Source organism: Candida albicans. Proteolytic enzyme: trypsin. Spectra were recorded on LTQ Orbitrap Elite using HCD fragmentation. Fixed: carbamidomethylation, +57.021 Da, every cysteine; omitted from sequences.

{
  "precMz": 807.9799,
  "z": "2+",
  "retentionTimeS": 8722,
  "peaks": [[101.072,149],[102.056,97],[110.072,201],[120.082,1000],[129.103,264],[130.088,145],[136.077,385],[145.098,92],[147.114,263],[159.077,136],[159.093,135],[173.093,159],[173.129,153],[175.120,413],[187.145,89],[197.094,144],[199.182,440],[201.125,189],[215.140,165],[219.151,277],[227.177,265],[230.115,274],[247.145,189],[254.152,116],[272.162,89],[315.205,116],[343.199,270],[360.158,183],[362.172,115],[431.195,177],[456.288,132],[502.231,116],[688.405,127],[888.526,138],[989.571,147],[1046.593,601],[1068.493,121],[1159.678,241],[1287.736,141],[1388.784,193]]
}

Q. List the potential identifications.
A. IITGALGTSIATILDR (99%)

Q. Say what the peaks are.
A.
175.120 y1
688.405 y6
888.526 y8
989.571 y9
1046.593 y10
1159.678 y11
1287.736 y13
1388.784 y14
227.177 b2
456.288 b5
199.182 a2
230.115 int. TGA
254.152 int. ITG-H2O
272.162 int. ITG
343.199 int. ITGA

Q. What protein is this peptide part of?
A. Uncharacterized protein (CAALFM_C102650WA, A0A1D8PCU5), residues 130 to 145.

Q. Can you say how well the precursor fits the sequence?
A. Using the theoretical m/z of 807.9749, one obtains an error of +6.2 ppm.